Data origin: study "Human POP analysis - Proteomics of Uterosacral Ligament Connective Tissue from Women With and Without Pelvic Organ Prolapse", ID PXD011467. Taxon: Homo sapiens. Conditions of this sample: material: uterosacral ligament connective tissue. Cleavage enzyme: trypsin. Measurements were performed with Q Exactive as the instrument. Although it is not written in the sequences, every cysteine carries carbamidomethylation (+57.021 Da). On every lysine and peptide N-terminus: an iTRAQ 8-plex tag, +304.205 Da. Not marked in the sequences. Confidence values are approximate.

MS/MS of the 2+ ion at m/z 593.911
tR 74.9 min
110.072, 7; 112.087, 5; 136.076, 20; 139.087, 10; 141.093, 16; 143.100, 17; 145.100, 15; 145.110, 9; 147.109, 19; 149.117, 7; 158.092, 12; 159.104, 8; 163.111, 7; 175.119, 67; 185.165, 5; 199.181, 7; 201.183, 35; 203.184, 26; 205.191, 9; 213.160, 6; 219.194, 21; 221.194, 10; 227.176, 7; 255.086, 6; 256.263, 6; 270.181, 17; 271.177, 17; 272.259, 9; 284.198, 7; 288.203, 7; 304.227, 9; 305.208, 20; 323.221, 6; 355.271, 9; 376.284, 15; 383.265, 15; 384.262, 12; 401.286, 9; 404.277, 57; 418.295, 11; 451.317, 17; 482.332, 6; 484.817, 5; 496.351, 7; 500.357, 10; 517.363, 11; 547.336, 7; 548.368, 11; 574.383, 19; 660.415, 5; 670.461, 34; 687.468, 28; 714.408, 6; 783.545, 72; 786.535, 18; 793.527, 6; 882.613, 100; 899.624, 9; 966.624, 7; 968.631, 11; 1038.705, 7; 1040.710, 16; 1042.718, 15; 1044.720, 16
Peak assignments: y1 = 175.119, y2 = 288.203, y3 = 401.286, y4 = 500.357, y6 = 670.461, y7 = 783.545, b1 = 404.277, b2 = 517.363, b3 = 574.383, b4 = 687.468, b5 = 786.535, b6 = 899.624, y1-NH3 = 158.092, y2-NH3 = 271.177, y3-NH3 = 384.262, a1 = 376.284, internal GLV = 270.181, internal LGL = 284.198, internal LGLV = 383.265, R-NH3 immonium = 112.087
Putative peptide: VLGLVLLR (almost certain)
Monoisotopic mass: 1185.8116 Da
Bonds covered: 7 of 7
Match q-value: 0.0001
Neutral mass: 1185.807 Da
Order taken from the database: none